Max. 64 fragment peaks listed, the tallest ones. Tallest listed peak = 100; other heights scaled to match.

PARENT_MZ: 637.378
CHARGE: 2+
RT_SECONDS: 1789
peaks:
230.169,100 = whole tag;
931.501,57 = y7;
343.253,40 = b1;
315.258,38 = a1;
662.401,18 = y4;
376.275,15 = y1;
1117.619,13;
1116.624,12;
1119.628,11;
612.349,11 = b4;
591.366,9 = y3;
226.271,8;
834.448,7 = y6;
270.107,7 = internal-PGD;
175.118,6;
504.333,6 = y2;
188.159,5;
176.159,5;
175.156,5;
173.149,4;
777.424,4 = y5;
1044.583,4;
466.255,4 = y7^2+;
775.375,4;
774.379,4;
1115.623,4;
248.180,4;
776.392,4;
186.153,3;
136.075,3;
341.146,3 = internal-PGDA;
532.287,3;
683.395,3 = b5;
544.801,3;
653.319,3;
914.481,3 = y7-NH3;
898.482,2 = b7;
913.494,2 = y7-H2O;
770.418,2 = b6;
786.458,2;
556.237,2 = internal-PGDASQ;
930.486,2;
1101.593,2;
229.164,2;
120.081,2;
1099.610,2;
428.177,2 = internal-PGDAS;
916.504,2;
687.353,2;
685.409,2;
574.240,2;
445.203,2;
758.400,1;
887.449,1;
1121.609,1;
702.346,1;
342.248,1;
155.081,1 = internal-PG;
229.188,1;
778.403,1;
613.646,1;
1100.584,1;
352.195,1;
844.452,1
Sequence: [TMT6plex]-LPGDASQK[TMT6plex] (prob. 99%)
Modifications: a TMT 6/10/11-plex tag on the N-terminus and a TMT 6/10/11-plex tag on K8 | Intensity explained: 70% | Backbone bonds with an ion: 7 of 7 | From protein: mRNA-decapping enzyme 1A (DCP1A, Q9NPI6) | Residues: 245-252 | Taxon: Homo sapiens | Observed mass: 1272.741 Da

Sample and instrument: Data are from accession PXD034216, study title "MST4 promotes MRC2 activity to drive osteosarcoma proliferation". Taxonomy: Homo sapiens. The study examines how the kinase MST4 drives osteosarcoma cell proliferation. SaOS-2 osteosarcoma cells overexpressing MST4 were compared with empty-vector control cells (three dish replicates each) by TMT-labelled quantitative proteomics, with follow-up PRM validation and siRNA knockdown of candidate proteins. Sample conditions: strain: SaOS-2; material: osteosarcoma cells; tmt mix: MST4 overexpression and empty vector control, three replicates each. Proteins were digested with trypsin. Instrument and fragmentation method: Orbitrap Fusion, HCD.